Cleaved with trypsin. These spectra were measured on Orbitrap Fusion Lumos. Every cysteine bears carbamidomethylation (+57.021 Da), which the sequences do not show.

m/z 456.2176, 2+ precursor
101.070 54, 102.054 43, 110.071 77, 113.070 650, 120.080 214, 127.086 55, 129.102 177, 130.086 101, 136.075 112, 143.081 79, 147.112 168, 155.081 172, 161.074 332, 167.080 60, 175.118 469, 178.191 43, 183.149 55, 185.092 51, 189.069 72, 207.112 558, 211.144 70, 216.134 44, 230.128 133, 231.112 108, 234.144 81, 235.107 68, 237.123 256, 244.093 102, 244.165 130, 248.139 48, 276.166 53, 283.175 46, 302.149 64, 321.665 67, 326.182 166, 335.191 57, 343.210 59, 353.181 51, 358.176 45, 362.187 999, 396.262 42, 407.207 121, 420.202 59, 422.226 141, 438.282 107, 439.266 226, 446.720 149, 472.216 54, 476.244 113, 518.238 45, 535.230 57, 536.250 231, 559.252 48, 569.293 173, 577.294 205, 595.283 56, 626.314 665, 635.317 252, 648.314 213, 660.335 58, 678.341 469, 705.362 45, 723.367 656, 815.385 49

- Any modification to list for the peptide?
  No.

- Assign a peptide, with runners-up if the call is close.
  1. GMPGFSTSK [99%]

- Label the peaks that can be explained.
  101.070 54 [?], 102.054 43 [?], 110.071 77 [?], 113.070 650 [?], 120.080 214 [F immonium], 127.086 55 [?], 129.102 177 [y(1)-H2O], 130.086 101 [y(1)-NH3], 136.075 112 [?], 143.081 79 [?], 147.112 168 [y(1)], 155.081 172 [?], 161.074 332 [a(2)], 167.080 60 [?], 175.118 469 [?], 178.191 43 [?], 183.149 55 [?], 185.092 51 [?], 189.069 72 [b(2)], 207.112 558 [?], 211.144 70 [?], 216.134 44 [y(2)-H2O], 230.128 133 [?], 231.112 108 [?], 234.144 81 [y(2)], 235.107 68 [?], 237.123 256 [?], 244.093 102 [?], 244.165 130 [?], 248.139 48 [?], 276.166 53 [?], 283.175 46 [?], 302.149 64 [internal PGF], 321.665 67 [?], 326.182 166 [?], 335.191 57 [y(3)], 343.210 59 [?], 353.181 51 [y(7)-H2O²⁺], 358.176 45 [?], 362.187 999 [y(7)²⁺], 396.262 42 [?], 407.207 121 [?], 420.202 59 [?], 422.226 141 [y(4)], 438.282 107 [?], 439.266 226 [?], 446.720 149 [?], 472.216 54 [?], 476.244 113 [?], 518.238 45 [?], 535.230 57 [?], 536.250 231 [?], 559.252 48 [?], 569.293 173 [y(5)], 577.294 205 [?], 595.283 56 [?], 626.314 665 [y(6)], 635.317 252 [?], 648.314 213 [?], 660.335 58 [?], 678.341 469 [?], 705.362 45 [y(7)-H2O], 723.367 656 [y(7)], 815.385 49 [?]

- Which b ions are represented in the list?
  b2.